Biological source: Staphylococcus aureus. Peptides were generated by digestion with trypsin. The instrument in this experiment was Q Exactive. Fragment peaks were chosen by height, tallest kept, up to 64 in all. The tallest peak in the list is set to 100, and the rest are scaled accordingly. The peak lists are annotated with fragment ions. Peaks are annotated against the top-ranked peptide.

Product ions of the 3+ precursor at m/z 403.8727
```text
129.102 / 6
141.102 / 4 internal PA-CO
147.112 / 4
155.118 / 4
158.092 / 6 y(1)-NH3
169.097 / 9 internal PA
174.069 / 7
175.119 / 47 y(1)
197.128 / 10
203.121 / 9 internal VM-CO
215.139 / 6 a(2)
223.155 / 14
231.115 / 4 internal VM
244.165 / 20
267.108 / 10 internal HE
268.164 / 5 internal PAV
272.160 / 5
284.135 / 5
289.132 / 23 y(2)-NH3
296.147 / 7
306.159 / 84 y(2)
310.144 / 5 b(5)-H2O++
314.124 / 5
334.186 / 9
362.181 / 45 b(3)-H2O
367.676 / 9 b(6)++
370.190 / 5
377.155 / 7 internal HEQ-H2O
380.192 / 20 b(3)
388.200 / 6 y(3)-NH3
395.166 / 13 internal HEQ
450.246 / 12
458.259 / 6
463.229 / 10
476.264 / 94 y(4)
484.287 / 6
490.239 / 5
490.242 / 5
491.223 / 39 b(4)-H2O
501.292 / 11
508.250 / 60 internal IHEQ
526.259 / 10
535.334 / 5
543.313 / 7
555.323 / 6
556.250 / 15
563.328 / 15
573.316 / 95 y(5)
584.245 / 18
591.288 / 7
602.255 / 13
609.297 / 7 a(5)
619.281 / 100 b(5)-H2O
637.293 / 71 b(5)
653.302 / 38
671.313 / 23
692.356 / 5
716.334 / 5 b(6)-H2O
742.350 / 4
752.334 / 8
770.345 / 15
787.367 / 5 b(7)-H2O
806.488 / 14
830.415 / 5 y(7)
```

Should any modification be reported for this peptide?
No, none to report.

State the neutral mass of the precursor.
1208.596 Da, which is the difference m/z − 1.00728 multiplied by 3.

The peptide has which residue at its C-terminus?
Arginine [R].

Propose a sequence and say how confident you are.
1. EIHEQPAVMR	secure, 99%

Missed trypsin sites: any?
Missed cleavages: none.

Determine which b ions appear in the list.
b3, b5 and b6.

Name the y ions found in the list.
y1, y2, y4, y5 and y7.

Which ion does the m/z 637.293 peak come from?
The peak at m/z 637.293 belongs to b(5), i.e. the first 5 residues (EIHEQ), charge 1+.